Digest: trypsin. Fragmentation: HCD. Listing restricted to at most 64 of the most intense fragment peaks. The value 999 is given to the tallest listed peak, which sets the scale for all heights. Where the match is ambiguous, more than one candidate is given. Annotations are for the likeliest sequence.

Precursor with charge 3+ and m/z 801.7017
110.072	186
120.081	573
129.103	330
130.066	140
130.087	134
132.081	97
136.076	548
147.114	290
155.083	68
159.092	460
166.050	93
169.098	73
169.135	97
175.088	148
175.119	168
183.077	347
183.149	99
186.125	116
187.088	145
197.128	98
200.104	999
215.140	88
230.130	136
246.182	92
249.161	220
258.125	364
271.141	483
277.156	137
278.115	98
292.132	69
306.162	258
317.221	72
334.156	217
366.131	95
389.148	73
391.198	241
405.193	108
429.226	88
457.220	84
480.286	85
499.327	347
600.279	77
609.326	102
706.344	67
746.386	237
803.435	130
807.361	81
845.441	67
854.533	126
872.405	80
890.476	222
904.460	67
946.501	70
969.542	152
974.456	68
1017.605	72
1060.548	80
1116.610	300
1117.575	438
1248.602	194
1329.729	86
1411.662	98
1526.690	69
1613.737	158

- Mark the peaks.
  imm(H) 110.072; imm(F) 120.081; y1-H2O 129.103; y1-NH3 130.087; imm(Y) 136.076; y1 147.114; imm(W) 159.092; b2-NH3 183.077; b2 200.104; internal AW-CO 230.130; y2 246.182; internal AW 258.125; b3 271.141; internal WF-CO 306.162; y3 317.221; internal WF 334.156; internal SDY 366.131; internal WSD 389.148; internal AWF 405.193; a4 429.226; b4 457.220; y4 480.286; y5 609.326; y12 2+ 706.344; y6 746.386; y14 2+ 807.361; y7 845.441; y8 946.501; y9 1060.548; y10 1117.575; y11 1248.602; y12 1411.662; y13 1526.690; y14 1613.737

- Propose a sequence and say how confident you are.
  {"AQAWFWSDYMGNTVHEYAVK": "99%"}

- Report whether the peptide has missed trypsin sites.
  Missed cleavages: none.

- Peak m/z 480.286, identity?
  You are looking at y4 at m/z 480.286, which corresponds to the last 4 residues (YAVK), charge 1+.

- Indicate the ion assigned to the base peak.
  mz=200.104; ion=b2; description=the first 2 residues (AQ), charge 1+

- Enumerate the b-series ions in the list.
  b2, b3 and b4.